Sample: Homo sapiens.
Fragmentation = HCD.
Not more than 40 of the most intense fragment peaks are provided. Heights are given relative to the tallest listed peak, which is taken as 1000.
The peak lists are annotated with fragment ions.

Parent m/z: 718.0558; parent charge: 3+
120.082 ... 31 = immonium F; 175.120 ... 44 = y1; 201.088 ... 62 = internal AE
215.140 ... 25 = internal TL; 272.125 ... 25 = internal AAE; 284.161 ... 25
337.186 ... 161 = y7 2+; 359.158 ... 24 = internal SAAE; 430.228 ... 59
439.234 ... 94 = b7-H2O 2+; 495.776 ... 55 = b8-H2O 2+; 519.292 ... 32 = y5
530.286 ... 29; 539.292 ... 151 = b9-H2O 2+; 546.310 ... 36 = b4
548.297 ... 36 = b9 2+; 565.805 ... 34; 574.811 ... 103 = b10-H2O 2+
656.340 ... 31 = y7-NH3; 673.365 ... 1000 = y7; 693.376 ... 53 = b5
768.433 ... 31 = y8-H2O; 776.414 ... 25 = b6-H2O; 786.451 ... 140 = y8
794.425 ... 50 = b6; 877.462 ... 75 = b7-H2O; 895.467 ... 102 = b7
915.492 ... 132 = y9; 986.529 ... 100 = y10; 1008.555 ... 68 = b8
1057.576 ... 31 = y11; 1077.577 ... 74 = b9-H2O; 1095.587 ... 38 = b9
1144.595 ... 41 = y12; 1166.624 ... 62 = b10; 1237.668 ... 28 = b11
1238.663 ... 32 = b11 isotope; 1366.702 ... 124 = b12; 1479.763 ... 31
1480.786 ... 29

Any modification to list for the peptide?
No, nothing to report.

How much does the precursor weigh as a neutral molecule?
Mass (neutral) 2151.146 Da, computed as (m/z − 1.00728) × 3.

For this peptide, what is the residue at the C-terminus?
R (arginine).

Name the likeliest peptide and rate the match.
RFLEFTTLSAAELPGSSAVR (firm)

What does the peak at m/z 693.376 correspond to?
mz=693.376; ion=b5; description=the first 5 residues (RFLEF), charge 1+

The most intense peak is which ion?
m/z 673.365 is due to y7, that is, the last 7 residues (PGSSAVR), charge 1+.